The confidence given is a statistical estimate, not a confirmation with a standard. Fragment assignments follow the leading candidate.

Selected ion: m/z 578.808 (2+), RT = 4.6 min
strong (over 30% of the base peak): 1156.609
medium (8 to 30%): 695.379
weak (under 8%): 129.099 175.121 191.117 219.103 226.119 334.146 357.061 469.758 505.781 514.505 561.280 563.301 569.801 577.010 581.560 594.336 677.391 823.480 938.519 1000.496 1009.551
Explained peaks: y1 +R (175.121), y5 (594.336), y6 +T (695.379), y7 +K (823.480), y8 +D (938.519), y8^2 (469.758), y9 +A (1009.551), b3 +FAD (334.146), a2 (191.117), p-H2O^2 (569.801)
Likeliest peptide: FADKTGAYKR (prob. 99%)
Modified residues: none
Formula: C52H81N15O15
Calculated monoisotopic mass: 1155.6037 Da
Matched intensity: 21%
Order not shown by the fragments: G6-K9

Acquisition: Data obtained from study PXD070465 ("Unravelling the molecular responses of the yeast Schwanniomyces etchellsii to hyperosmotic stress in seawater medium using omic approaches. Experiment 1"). Conditions of this sample: organism: Schwanniomyces etchellsii; strain: CECT 11406; material: yeast cells. The proteins were cleaved with trypsin. Spectrometer: TripleTOF 6600+.